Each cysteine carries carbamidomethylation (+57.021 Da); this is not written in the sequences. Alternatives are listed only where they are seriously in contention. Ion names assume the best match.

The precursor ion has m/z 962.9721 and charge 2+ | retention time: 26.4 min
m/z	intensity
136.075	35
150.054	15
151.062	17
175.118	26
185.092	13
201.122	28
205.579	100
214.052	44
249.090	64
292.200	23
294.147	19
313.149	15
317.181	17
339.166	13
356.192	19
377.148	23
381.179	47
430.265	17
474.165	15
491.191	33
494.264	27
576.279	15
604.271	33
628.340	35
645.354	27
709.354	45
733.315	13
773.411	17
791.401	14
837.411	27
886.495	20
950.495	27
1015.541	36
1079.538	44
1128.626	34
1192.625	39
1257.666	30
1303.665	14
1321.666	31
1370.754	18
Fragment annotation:
y2	294.147
y3	381.179
y4	494.264
y6	709.354
y7	837.411
y8	950.495
y9	1079.538
y10	1192.625
y11	1321.666
b2	249.090
b3	377.148
b4	491.191
b5	604.271
b6	733.315
y3-CH4SO	317.181
y4-CH4SO	430.265
y6-CH4SO	645.354
y7-CH4SO	773.411
y8-CH4SO	886.495
y9-CH4SO	1015.541
y10-CH4SO	1128.626
y11-CH4SO	1257.666
y12-CH4SO	1370.754
b2-CH4SO	185.092
b3-CH4SO	313.149
b4-NH3	474.165
a5	576.279
internal-LS	201.122
internal-QNL	356.192
Sequence: TM[Oxidation]QNLEIELQSQLSM[Oxidation]K, firm
Modified residues: oxidation on M2 and oxidation on M15
Elemental formula: C79H137N21O30S2
Theoretical neutral mass: 1923.9282 Da
Precursor mass error: +0.8 ppm
Share of listed intensity explained: 70%
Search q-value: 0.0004
Neutral mass: 1923.930 Da
Order taken from the database: T1-M2, S11-Q12, M15-K16

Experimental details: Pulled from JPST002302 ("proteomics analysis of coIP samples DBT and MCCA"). The sample originates from Mus musculus. The sample: genotype: wild type; treatment: anti-MCCA antibody pull-down. Digestion enzyme: trypsin. Fragmentation was carried out by HCD, with Q Exactive as the instrument.